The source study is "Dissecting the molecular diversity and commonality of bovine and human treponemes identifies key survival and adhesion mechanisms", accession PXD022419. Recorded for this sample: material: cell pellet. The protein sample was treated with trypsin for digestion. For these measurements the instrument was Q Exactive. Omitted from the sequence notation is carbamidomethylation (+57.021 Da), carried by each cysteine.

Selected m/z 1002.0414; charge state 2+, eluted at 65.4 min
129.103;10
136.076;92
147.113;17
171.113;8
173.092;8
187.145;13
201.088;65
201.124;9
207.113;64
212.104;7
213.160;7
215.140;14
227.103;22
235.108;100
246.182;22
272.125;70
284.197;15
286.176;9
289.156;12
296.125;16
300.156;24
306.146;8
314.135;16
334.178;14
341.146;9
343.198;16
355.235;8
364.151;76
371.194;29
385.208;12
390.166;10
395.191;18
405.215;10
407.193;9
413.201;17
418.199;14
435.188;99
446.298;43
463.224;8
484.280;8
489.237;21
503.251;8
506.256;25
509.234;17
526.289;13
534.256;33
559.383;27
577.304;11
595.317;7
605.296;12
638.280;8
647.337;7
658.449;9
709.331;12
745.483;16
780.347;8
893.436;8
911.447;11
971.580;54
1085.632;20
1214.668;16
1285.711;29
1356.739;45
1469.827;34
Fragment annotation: y1 +K (147.11); y2 +V (246.18); y4 +SI (446.30); y5 +I (559.38); y6 +V (658.45); y7 +S (745.48); y9 +PE (971.58); y10 +N (1085.63); y11 +E (1214.67); y12 +A (1285.71); y13 +A (1356.74); y14 +I (1469.83); b2 +YA (235.11); b3 +E (364.15); b4 +A (435.19); b5 +V (534.26); b6 +I (647.34); y1-H2O (129.10); a2 (207.11); a4 (407.19); int AV (171.11); int AE-CO (173.09); int AE (201.09); int IS (201.12); int NP (212.10); int VI (213.16); int PE (227.10); int AEA (272.13); int AVI (284.20); int PES-H2O (296.13); int EAV (300.16); int PES (314.14); int ENP (341.15); int AVIA (355.24); int AEAV (371.19); int IAAE (385.21); int PESV (413.20); int PESVI (526.29); imm(Y) (136.08)
What it could be:
  YAEAVIAAENPESVISIVK (confidence 0.99)
Chemical formula: C90H147N21O30
Theoretical neutral mass: 2002.0623 Da
Precursor mass error: +3.0 ppm
Share of listed intensity explained: 80%
Bonds covered: 15 of 18
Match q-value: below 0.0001
From protein: Cytosol non-specific dipeptidase (pepD, A0A0B7GWJ3)
Protein positions: 259-277
Residues whose order the peaks leave open: Y1-A2, P11-E12, S16-I17